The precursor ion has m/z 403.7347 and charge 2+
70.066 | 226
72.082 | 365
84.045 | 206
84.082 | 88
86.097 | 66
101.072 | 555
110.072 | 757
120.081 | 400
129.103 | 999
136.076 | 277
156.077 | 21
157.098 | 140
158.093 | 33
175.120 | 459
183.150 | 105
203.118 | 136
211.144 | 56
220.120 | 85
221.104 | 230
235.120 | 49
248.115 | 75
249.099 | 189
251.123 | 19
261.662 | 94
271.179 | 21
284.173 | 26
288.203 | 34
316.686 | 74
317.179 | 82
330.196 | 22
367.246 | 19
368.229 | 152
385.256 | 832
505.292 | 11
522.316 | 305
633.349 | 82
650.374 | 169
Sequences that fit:
1. GVQHPIR, high, 99%
Chemical formula: C35H59N13O9
Bond coverage: 5 of 6
Neutral mass: 805.455 Da
Ions assigned:
70.066 | 226 <immonium P>
72.082 | 365 <immonium V>
84.045 | 206 <immonium Q-NH3>
84.082 | 88 <?>
86.097 | 66 <immonium L/I>
101.072 | 555 <immonium Q>
110.072 | 757 <immonium H>
120.081 | 400 <?>
129.103 | 999 <a2>
136.076 | 277 <?>
156.077 | 21 <?>
157.098 | 140 <b2>
158.093 | 33 <y1-NH3>
175.120 | 459 <y1>
183.150 | 105 <int PI-CO>
203.118 | 136 <?>
211.144 | 56 <int PI>
220.120 | 85 <?>
221.104 | 230 <?>
235.120 | 49 <int HP>
248.115 | 75 <?>
249.099 | 189 <?>
251.123 | 19 <?>
261.662 | 94 <y4 2+>
271.179 | 21 <y2-NH3>
284.173 | 26 <?>
288.203 | 34 <y2>
316.686 | 74 <?>
317.179 | 82 <y5-NH3 2+>
330.196 | 22 <?>
367.246 | 19 <y3-H2O>
368.229 | 152 <y3-NH3>
385.256 | 832 <y3>
505.292 | 11 <y4-NH3>
522.316 | 305 <y4>
633.349 | 82 <y5-NH3>
650.374 | 169 <y5>

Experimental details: Organism(s): Arabidopsis thaliana. Sample details: strain: Col-0; material: roots; treatment: naphthyl acetic acid; dose: 5 µM; time: 3 days after treatment (17 days growth); medium: 0.3x Murashige and Skoog, 1% sucrose, liquid; extract: anti-GFP co-immunoprecipitation of crosslinked microsomes. The protease used was trypsin. Note that the instrument was Q Exactive.